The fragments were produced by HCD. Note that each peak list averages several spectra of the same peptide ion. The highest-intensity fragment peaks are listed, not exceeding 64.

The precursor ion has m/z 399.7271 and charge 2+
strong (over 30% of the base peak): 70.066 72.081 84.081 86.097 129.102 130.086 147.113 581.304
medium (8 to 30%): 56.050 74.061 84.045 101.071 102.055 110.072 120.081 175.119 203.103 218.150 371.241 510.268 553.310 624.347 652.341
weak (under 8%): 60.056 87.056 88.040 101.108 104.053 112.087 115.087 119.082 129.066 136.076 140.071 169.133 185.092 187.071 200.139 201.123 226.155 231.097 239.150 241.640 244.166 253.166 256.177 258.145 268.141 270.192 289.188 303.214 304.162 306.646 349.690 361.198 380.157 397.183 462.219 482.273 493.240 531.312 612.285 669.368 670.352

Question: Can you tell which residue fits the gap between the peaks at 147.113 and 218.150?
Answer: A gap of 71.037 fits alanine (A), residue mass 71.037.

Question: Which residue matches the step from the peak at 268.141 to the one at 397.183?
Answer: gap=129.042; residue=glutamate (E); residue mass=129.043

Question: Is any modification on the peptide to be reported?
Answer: Yes. Present: cyclisation to pyroglutamate on Q1.

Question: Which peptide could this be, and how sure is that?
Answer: Q(pyro)REIAAK [99%]

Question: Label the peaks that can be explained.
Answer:
y1	147.113
y2	218.150
y3	289.188
y5	531.312
b2	268.141
b3	397.183
b4	510.268
b5	581.304
b6	652.341
y1-H2O	129.102
y1-NH3	130.086
y2-H2O	200.139
y2-NH3	201.123
b3-NH3	380.157
b4-NH3	493.240
a1	84.045
a4	482.273
a5	553.310
a6	624.347
imm K-NH3	84.081
imm L/I	86.097
imm K	101.108
imm E	102.055
imm R-NH3	112.087